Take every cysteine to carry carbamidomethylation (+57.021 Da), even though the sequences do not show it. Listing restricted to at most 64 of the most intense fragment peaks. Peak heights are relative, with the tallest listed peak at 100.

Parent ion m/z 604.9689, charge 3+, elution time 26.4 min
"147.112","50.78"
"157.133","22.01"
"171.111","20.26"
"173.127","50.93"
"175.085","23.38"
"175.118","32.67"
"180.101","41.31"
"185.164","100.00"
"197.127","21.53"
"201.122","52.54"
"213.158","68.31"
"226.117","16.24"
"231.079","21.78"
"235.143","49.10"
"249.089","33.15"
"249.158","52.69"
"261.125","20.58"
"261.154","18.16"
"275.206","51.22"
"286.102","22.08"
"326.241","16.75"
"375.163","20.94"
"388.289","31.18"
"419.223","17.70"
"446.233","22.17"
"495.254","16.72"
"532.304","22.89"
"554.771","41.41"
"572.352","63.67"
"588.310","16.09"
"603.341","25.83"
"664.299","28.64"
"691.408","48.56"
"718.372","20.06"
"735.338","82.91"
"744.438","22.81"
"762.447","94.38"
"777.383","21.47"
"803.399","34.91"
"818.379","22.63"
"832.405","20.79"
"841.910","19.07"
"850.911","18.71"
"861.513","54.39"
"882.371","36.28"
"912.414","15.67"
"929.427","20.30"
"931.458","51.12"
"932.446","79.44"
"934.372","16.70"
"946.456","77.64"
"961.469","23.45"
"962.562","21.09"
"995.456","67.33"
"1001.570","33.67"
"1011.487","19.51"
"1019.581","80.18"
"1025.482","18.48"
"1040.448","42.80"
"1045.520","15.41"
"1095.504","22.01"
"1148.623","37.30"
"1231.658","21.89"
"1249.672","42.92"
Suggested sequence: LSDTM[+15.9949]TEGTVATW[+15.9949]LKK [more likely than not, 75%]
Precursor neutral mass: 1811.885 Da
Assignments: 147.112 y1, 173.127 a2, 201.122 b2, 275.206 y2, 375.163 int ATW[+15.9949], 388.289 y3, 572.352 y4-H2O, 691.408 y5, 744.438 y6-H2O, 762.447 y6, 861.513 y7, 934.372 b9-H2O, 962.562 y8, 1001.570 y9-H2O, 1019.581 y9, 1148.623 y10, 1231.658 y11-H2O, 1249.672 y11

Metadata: Derived from Flavobacterium johnsoniae UW101. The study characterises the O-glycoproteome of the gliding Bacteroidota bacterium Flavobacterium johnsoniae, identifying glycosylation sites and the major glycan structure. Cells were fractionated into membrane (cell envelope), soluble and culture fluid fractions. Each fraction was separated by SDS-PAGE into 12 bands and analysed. Experimental condition: strain: UW101; material: soluble fraction; extract: SDS-PAGE gel bands, trypsin digest. Cleaved with trypsin. Instrument for these spectra: Orbitrap Fusion Lumos.